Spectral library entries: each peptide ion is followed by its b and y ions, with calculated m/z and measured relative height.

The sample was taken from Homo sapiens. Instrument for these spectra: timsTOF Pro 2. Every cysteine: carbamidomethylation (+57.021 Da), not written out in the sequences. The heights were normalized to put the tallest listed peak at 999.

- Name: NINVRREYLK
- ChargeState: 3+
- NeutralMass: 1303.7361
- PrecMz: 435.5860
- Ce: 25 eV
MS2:
354.7056 | 526 (y5^2)
377.2275 | 376 (b6^2)
423.2602 | 279 (y3)
441.2456 | 607 (b4)
441.7488 | 469 (b7^2)
482.2903 | 498 (y7^2)
523.2805 | 773 (b8^2)
539.3118 | 999 (y8^2)
552.3028 | 299 (y4)
579.8226 | 623 (b9^2)
595.8538 | 631 (y9^2)
597.3467 | 162 (b5)
708.4039 | 315 (y5)
864.5050 | 36 (y6)
1045.5537 | 364 (b8)
END

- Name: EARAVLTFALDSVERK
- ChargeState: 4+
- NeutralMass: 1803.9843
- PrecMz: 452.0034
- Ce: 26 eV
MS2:
357.1881 | 312 (b3)
367.1956 | 594 (y6^2)
428.2252 | 410 (b4)
432.2565 | 446 (y3)
527.2936 | 768 (b5)
531.3250 | 446 (y4)
532.7904 | 886 (y9^2)
618.3569 | 323 (y5)
640.3777 | 440 (b6)
689.3904 | 230 (y12^2)
733.3839 | 999 (y6)
741.4254 | 318 (b7)
846.4680 | 584 (y7)
917.5051 | 174 (y8)
END

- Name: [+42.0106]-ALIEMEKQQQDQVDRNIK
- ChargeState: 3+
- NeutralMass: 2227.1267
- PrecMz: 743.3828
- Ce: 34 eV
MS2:
436.7511 | 382 (y7^2)
558.2938 | 288 (y9^2)
622.3231 | 345 (y10^2)
645.3679 | 248 (y5)
686.3524 | 264 (y11^2)
742.8561 | 999 (b12^2)
744.4363 | 70 (y6)
814.9212 | 250 (y13^2)
872.4948 | 240 (y7)
880.4414 | 277 (y14^2)
944.9627 | 275 (y15^2)
1001.5048 | 902 (y16^2)
1058.0468 | 280 (y17^2)
1243.6389 | 159 (y10)
1371.6975 | 116 (y11)
END

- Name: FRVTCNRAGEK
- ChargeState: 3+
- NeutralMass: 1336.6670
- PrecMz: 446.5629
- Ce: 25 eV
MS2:
304.1768 | 458 (b2)
403.2452 | 141 (b3)
467.7374 | 396 (b7^2)
504.2929 | 431 (b4)
517.7560 | 603 (y9^2)
531.7667 | 955 (b9^2)
595.8066 | 555 (y10^2)
596.2880 | 999 (b10^2)
664.3235 | 207 (b5)
674.3580 | 189 (y6)
778.3665 | 489 (b6)
834.3887 | 176 (y7)
935.4363 | 400 (y8)
END

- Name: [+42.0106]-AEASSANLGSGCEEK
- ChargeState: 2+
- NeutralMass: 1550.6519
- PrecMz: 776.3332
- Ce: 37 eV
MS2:
243.0975 | 293 (b2)
314.1347 | 272 (b3)
401.1667 | 424 (b4)
488.1987 | 448 (b5)
559.2358 | 378 (b6)
565.2286 | 184 (y4)
622.2501 | 258 (y5)
673.2787 | 381 (b7)
709.2821 | 385 (y6)
766.3036 | 420 (y7)
786.3628 | 999 (b8)
843.3843 | 187 (b9)
879.3876 | 230 (y8)
987.4378 | 353 (b11)
993.4306 | 233 (y9)
1064.4677 | 547 (y10)
1151.4998 | 251 (y11)
1238.5317 | 572 (y12)
1309.5688 | 88 (y13)
END

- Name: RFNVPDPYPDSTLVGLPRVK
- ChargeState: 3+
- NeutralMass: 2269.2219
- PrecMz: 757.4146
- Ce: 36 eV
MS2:
384.7581 | 335 (y7^2)
413.7140 | 840 (b7^2)
491.8240 | 999 (y9^2)
499.3351 | 767 (y4)
517.2881 | 713 (b4)
601.2855 | 676 (b10^2)
641.3799 | 122 (y12^2)
669.4406 | 859 (y6)
729.3679 | 634 (b6)
768.5090 | 110 (y7)
771.4379 | 658 (y14^2)
826.4206 | 463 (b7)
982.6408 | 682 (y9)
989.4839 | 213 (b8)
1069.6729 | 329 (y10)
1281.7526 | 299 (y12)
END